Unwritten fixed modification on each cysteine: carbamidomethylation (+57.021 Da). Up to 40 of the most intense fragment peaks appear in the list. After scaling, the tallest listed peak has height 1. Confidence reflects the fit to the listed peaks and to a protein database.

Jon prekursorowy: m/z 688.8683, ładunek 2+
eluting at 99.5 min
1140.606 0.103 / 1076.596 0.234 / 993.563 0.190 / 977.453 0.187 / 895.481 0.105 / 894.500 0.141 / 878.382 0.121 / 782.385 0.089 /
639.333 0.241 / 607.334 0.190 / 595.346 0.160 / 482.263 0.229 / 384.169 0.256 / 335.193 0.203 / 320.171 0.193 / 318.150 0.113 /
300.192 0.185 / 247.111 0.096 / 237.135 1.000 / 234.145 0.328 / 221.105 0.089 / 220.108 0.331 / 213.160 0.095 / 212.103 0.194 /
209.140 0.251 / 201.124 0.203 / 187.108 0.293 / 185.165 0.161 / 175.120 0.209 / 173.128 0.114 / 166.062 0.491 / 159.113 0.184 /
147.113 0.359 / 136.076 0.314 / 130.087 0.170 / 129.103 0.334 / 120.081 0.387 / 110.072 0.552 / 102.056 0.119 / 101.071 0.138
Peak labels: imm H = 110.072 | imm F = 120.081 | y1-H2O = 129.103 | y1-NH3 = 130.087 | y1 = 147.113 | a2 = 209.140 | y2 = 234.145 | b2 = 237.135 | int(M(ox)V) = 247.111 | int(M(ox)VA) = 318.150 | b3-CH4SO = 320.171 | y3 = 335.193 | b3 = 384.169 | y4 = 482.263 | y5 = 595.346 | y11-CH4SO 2+ = 607.334 | y11 2+ = 639.333 | b7 = 782.385 | y8 = 894.500 | y9 = 993.563 | y10-CH4SO = 1076.596 | y10 = 1140.606
Putative IDs:
1. VHM(ox)VAIDIFTSK: near certain, 99%
Molecular formula: C62H101N15O18S
Mass error: +3.7 ppm
Matched intensity: 62%
Bonds covered: 9 of 11
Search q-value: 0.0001
Protein's organism: Caenorhabditis elegans
Order taken from the database: A5-D7

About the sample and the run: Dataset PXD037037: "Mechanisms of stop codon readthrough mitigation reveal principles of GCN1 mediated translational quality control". Species listed for the study: Caenorhabditis elegans and Homo sapiens. Proteolysis was carried out with trypsin. The instrument in this experiment was Q Exactive HF; ions were fragmented by HCD.